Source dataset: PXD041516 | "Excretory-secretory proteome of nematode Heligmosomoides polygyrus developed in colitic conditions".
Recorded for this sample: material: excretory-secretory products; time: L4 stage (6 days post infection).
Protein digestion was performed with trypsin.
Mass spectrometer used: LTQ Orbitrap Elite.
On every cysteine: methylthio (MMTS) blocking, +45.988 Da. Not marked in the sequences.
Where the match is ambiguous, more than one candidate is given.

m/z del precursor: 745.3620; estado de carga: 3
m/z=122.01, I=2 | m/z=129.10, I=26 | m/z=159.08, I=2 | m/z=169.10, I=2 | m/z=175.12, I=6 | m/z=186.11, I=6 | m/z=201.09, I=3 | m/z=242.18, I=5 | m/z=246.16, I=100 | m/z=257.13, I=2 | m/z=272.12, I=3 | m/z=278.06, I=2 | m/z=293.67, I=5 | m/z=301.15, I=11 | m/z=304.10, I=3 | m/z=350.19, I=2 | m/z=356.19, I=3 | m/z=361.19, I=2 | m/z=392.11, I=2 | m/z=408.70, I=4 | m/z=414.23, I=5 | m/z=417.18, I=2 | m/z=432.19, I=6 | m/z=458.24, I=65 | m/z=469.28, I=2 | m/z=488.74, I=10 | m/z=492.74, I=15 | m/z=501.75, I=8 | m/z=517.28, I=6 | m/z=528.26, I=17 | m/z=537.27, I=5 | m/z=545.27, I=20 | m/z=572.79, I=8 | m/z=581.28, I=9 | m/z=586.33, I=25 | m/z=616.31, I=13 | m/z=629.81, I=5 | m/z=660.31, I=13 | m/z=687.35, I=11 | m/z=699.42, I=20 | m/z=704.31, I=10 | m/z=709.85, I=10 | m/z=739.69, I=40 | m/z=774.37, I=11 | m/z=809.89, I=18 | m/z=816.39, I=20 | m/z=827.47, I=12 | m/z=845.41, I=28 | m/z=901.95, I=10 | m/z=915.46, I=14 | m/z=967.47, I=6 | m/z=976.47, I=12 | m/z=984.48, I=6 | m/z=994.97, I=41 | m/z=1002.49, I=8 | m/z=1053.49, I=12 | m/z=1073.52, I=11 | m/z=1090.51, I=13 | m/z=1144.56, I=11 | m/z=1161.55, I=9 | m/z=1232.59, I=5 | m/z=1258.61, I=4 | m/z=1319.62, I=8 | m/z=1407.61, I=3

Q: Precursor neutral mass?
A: By the relation M = (m/z − 1.00728) × 3, M is 2233.064 Da.

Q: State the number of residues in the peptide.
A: Residue count: 21.

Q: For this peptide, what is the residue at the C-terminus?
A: Arginine [R].

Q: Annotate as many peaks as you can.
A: 169.10: b2-NH3, 175.12: y1, 246.16: y2, 272.12: internal-AAE, 278.06: internal-CQ, 293.67: y5++, 301.15: b3, 304.10: internal-GDM, 361.19: y3, 392.11: internal-NCQ, 408.70: b8++, 417.18: internal-GDML, 432.19: b4, 458.24: y4, 488.74: y8++, 492.74: b10-H2O++, 501.75: b10++, 528.26: b11-H2O++, 537.27: b11++, 545.27: b5, 572.79: b12++, 581.28: y10++, 586.33: y5, 616.31: b6, 629.81: b13++, 660.31: y12++, 687.35: b7, 699.42: y6, 704.31: b14++, 709.85: y13++, 739.69: precursor-NH3+++, 774.37: y14++, 809.89: y15++, 816.39: b8, 827.47: y7, 845.41: y16++, 901.95: y17++, 915.46: b9, 967.47: y18++, 976.47: y8, 984.48: b10-H2O, 994.97: b19++, 1002.49: b10, 1053.49: y20++, 1090.51: y9, 1144.56: b12, 1161.55: y10, 1232.59: y11, 1258.61: b13, 1319.62: y12, 1407.61: b14

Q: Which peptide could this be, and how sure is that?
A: KGDMLAAEVSAANCQLKPDAR
Confidence: firm

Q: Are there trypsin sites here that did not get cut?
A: The enzyme failed to cut after K1, giving a count of 1.

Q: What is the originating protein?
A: Cysteine protease inhibitor (CPI, L0HAX6), residues 90 to 110.

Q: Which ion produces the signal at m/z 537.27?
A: That peak, m/z 537.27, is b11++: the first 11 residues (KGDMLAAEVSA), charge 2+.

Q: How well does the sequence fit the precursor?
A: The error is -0.5 ppm, given a calculated m/z of 745.3624.